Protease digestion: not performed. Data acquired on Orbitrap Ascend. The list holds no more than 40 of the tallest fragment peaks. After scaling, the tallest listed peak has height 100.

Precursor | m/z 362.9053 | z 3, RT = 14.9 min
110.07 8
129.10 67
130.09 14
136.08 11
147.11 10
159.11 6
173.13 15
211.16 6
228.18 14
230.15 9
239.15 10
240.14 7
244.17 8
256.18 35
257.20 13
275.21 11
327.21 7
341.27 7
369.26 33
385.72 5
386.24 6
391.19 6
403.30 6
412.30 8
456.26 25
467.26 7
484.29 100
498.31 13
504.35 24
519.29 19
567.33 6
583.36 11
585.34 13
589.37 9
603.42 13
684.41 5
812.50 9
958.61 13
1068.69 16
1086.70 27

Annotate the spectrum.
147.11 (y1), 275.21 (y2), 403.30 (y3), 504.35 (y4), 603.42 (y5), 256.18 (b2), 369.26 (b3), 484.29 (b4), 583.36 (b5), 684.41 (b6), 812.50 (b7), 129.10 (y1-H2O), 130.09 (y1-NH3), 257.20 (y2-H2O), 244.17 (y4-NH3 2+), 239.15 (b2-NH3), 467.26 (b4-NH3), 228.18 (a2), 341.27 (a3), 1086.70 (parent), 230.15 (int(TK))

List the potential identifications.
RVLDVTKKK - 99%

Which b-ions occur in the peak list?
b2, b3, b4, b5, b6 and b7.

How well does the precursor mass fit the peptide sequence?
Calculated m/z 362.9046 implies an error of +1.8 ppm.

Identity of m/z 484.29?
The peak at m/z 484.29 is b4: the first 4 residues (RVLD), charge 1+.

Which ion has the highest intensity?
At m/z 484.29 the ion is b4, which denotes the first 4 residues (RVLD), charge 1+.